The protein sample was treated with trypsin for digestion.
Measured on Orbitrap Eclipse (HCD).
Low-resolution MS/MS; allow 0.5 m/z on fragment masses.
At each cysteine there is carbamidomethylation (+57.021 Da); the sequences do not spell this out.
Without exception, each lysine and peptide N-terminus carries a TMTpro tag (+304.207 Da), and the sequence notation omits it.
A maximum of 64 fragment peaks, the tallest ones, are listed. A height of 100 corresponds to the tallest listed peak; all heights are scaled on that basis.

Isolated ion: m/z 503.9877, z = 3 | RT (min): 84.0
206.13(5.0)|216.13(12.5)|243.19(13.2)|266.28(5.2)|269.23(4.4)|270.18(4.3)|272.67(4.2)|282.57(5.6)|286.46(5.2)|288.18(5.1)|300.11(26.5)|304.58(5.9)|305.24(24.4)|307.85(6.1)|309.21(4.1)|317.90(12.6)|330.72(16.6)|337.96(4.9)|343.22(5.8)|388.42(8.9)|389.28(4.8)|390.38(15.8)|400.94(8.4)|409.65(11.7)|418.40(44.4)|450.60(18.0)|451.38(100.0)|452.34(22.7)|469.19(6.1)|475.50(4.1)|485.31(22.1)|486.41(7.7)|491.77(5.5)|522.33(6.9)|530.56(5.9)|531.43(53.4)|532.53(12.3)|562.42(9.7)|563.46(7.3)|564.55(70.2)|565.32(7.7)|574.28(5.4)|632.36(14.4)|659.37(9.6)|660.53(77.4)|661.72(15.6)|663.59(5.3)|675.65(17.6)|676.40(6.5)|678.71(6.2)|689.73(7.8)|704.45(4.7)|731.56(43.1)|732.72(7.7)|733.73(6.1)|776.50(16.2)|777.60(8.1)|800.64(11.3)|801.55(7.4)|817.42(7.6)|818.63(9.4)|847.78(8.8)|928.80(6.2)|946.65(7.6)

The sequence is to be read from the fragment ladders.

The 3+ precursor at m/z 503.9877 corresponds to a neutral mass of 1508.941 Da.

b ions: N-terminus first, starting mass one proton (1.007):
b1 418.40: +417.39 = L/I with the terminal +304.21
b2 531.43: +113.03 = L/I
b3 660.53: +129.10 = E
b4 731.56: +71.03 = A
b5 818.63: +87.07 = S
b6 946.65: +128.02 = Q
Last b ion to MH+ minus water: 545.29 = a gap (could be K(+304.21) + L/I, in either order)

So far the sequence reads LLEASQ<gap 545.29>, with masses in place of the unread parts. Mass does not tell L from I, so L stands for either.

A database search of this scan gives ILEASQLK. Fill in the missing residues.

LK[TMTpro] accounts for the 545.29 gap (calc. 545.386).
Whole peptide: calculated 1508.942 Da, measured 1508.941.

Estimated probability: 99%
Interpreted peaks: 451.38 y1+; 564.55 y2+; 418.40 b1+; 531.43 b2+; 660.53 b3+; 731.56 b4+; 818.63 b5+; 946.65 b6+; 530.56 b7++; 400.94 b5-H2O++; 390.38 a1+ or y4++; 452.34 y1+ 13C; 532.53 b2+ 13C; 661.72 b3+ 13C; 732.72 b4+ 13C